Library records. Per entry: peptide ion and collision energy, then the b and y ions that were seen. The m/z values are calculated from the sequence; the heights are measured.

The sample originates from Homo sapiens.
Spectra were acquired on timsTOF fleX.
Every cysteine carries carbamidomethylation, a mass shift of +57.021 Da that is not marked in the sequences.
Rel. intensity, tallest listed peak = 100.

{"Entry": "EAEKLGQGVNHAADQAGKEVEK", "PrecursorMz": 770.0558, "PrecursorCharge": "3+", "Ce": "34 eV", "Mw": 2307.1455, "Mz": [458.225,571.309,582.294,617.812,689.383,756.389,776.889,810.392,869.429,888.479,925.971,990.019,1074.543,1081.527,1305.655,1548.740], "rel_int": [60,100,47,24,46,27,85,57,55,11,78,62,29,69,48,47], "annotation": ["b4","b5","b11 2+","b12 2+","y6","b7","y15 2+","b16 2+","y17 2+","y8","y18 2+","y19 2+","y10","b21 2+","b13","b15"]}

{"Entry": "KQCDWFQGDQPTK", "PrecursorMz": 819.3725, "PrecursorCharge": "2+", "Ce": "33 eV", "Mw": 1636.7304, "Mz": [473.272,532.218,645.320,718.298,773.379,865.366,920.447,1106.526,1293.532], "rel_int": [100,68,67,47,39,61,10,78,11], "annotation": ["y4","b4","y6","b5","y7","b6","y8","y9","b10"]}

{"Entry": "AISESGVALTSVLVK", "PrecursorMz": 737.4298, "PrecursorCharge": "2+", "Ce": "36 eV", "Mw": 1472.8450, "Mz": [401.203,458.334,488.235,545.257,545.366,644.325,646.413,715.362,759.497,828.446,830.535,929.494,929.603,986.624,1073.656,1115.594,1202.699,1289.731], "rel_int": [21,30,12,14,11,32,19,3,29,15,100,15,22,30,26,12,15,16], "annotation": ["b4","y4","b5","b6","y5","b7","y6","b8","y7","b9","y8","b10","y9","y10","y11","b12","y12","y13"]}